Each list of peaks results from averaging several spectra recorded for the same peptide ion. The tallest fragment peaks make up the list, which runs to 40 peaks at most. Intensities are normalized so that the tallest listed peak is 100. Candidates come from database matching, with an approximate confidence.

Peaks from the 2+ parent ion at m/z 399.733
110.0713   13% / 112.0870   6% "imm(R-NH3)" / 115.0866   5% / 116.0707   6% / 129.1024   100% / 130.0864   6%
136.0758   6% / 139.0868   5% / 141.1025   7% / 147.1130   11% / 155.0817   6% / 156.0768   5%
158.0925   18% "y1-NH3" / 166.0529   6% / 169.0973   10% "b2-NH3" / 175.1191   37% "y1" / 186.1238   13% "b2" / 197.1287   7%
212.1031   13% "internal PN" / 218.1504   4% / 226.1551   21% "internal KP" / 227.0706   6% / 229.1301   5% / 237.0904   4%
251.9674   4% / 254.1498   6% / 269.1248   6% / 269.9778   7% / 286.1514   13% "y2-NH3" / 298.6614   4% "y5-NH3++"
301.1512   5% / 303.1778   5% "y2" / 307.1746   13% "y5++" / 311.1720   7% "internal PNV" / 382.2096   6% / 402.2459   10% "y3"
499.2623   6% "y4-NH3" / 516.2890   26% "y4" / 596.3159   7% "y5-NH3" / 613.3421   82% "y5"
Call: GKPNVQR
Probability correct: 99%
Share of listed intensity explained: 55%; Protein: DNA topoisomerase 4 subunit B (parE, P20083); Order not fixed by the main ion series: G1-K2

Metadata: Derived from Escherichia coli. Fragment ions were generated by HCD.